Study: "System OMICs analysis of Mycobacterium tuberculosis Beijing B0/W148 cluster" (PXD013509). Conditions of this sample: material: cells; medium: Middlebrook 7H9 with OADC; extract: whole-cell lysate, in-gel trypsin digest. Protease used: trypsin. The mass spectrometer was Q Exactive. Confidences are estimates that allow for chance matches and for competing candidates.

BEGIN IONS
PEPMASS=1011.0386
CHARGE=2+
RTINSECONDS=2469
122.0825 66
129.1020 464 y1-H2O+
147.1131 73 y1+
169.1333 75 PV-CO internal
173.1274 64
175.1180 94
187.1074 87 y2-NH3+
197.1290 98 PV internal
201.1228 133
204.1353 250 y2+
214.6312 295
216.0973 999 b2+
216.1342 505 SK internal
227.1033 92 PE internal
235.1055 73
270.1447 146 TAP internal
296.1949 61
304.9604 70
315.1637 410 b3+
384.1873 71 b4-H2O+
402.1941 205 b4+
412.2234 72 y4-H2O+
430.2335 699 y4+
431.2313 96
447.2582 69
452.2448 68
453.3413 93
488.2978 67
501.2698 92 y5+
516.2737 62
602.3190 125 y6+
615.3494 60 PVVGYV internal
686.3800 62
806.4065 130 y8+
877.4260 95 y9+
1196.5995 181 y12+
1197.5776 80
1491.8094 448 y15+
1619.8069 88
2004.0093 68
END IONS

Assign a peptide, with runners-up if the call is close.
#1 TNVSKPVVGYVAGFTAPEGK (99%)

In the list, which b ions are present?
b2, b3 and b4.